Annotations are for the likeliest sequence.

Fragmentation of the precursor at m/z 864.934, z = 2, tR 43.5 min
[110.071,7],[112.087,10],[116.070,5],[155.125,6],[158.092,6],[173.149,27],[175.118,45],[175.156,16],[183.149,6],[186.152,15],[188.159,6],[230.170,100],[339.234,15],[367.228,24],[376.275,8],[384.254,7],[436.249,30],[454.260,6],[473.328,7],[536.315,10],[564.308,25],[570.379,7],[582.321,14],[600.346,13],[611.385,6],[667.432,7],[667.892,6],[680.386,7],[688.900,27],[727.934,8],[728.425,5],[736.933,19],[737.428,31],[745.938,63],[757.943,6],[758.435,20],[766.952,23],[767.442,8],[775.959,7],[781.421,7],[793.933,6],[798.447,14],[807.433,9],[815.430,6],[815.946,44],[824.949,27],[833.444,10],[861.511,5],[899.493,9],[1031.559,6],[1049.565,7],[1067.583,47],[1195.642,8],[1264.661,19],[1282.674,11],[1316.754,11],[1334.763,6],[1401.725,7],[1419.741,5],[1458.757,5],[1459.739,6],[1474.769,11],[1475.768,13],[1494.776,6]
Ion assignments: 175.118 is y(1) +R, 600.346 is y(5), 798.447 is y(7) +PT, 899.493 is y(8) +T, 1067.583 is y(10) +PA, 1195.642 is y(11) +Q, 367.228 is b(1) +(tmt)-H, 158.092 is y(1)-NH3, 781.421 is y(7)-NH3, 1049.565 is y(10)-H2O, 1264.661 is y(12)-H3PO4, 436.249 is b(2)-H3PO4, 564.308 is b(3)-H3PO4, 833.444 is b(6)-H3PO4, 339.234 is a(1), 815.946 is p-H3PO4^2, 110.071 is H immonium, 112.087 is R-NH3 immonium, 230.170 is whole tag
Potential peptides:
1) (tmt)-HS(ph)QPATPTPLQSR (98%)
Modified residues: a TMT 6/10/11-plex tag on the N-terminus and phosphorylation on S2
Formula: C68[13C]4H119N21[15N]O25P
Theoretical neutral mass: 1727.8559 Da
Bond coverage: 7 of 12
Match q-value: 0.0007
Protein match: PDZ and LIM domain protein 7 (PDLIM7, Q9NR12)
Species: Homo sapiens
Precursor neutral mass: 1727.853 Da
Order not shown by the fragments: P4-A5, P7-T8, P9-S12

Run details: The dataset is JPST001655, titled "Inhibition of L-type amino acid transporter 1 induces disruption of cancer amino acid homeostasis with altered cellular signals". The sample is from Homo sapiens. Recorded for this sample: material: biliary tract cancer cells; strain: KKU-100; time: 15 min; extract: Fe(III)-IMAC phosphopeptide enrichment. Digestion of the proteins employed trypsin. Data acquired on Q Exactive.